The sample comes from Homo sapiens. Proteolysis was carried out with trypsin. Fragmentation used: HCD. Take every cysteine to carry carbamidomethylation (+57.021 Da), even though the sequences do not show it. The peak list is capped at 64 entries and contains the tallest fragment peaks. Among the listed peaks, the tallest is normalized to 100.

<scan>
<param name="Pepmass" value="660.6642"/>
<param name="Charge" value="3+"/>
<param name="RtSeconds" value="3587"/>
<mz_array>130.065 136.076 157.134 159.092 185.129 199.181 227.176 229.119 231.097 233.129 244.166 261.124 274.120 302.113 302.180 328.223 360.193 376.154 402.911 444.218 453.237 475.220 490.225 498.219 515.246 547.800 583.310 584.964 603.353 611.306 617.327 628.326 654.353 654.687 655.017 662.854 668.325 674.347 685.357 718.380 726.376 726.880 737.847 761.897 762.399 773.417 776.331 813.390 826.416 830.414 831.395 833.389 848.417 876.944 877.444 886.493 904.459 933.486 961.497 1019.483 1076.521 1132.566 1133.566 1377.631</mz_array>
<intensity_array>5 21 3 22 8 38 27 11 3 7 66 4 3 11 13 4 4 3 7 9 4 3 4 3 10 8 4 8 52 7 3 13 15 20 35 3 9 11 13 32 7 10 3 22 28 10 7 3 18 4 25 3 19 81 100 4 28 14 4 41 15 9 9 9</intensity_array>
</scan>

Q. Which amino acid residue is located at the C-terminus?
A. K (lysine).

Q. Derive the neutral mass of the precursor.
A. By the relation M = (m/z − 1.00728) × 3, M is 1978.971 Da.

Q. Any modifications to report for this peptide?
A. No, none.

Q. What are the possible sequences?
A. LATDNIGYIDWDPYVPK - 0.99

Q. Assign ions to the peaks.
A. Y immonium at 136.076 | a2 at 157.134 | W immonium at 159.092 | b2 at 185.129 | int(ID) at 229.119 | int(PY-CO) at 233.129 | y2 at 244.166 | int(PY) at 261.124 | int(DW-CO) at 274.120 | int(DW) at 302.113 | y5^2 at 302.180 | int(PYV) at 360.193 | int(DPY) at 376.154 | y7-NH3^2 at 444.218 | int(DPYV) at 475.220 | b5-NH3 at 498.219 | b5 at 515.246 | y5 at 603.353 | b6-NH3 at 611.306 | b6 at 628.326 | b7-NH3 at 668.325 | b7 at 685.357 | y6 at 718.380 | b8-H2O at 830.414 | b8-NH3 at 831.395 | b8 at 848.417 | y7 at 904.459 | b9 at 961.497 | y8 at 1019.483 | b10 at 1076.521 | y9 at 1132.566 | y9 M+1 at 1133.566 | b12 at 1377.631

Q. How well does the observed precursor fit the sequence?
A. Calc. m/z 660.6632, error +1.6 ppm.